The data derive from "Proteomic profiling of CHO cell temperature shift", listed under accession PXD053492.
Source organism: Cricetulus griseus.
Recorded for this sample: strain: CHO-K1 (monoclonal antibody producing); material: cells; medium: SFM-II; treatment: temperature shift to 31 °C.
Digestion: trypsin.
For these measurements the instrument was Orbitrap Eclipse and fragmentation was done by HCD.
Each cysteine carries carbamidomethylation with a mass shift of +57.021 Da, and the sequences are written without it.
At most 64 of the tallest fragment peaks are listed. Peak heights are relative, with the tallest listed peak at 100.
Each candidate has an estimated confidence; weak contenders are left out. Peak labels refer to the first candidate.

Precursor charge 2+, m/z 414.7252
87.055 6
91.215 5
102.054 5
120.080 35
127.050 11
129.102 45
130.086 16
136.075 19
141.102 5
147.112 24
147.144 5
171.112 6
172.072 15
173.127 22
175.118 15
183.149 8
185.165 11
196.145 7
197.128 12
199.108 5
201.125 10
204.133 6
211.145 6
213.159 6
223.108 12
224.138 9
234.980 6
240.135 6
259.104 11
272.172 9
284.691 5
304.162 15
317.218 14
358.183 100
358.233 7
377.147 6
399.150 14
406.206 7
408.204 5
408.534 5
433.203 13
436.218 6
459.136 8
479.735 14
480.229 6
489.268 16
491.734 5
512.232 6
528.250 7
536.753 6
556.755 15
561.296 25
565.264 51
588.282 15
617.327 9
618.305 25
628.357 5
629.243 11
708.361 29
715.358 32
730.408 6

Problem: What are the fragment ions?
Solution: immonium E = 102.05, y1-H2O = 129.10, y1-NH3 = 130.09, y1 = 147.11, a2 = 183.15, y2 = 204.13, b2 = 211.15, y3 = 317.22, y7²⁺ = 358.18, internal PEGD = 399.15, precursor-NH3²⁺ = 406.21, y5 = 489.27, b5 = 512.23, y6 = 618.31, y7 = 715.36

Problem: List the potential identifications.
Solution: LPEGDLGK
Conf.: very strong, 99%

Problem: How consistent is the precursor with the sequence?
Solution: The computed m/z is 414.7267; the error is therefore -3.7 ppm.

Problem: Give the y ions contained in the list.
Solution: y1, y2, y3, y5, y6 and y7.

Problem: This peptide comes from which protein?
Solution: Eukaryotic translation initiation factor 5A-1-like protein (H671_1g1457, A0A061IN17), residues 197 to 204 (not unique: other genes encoding it, 2).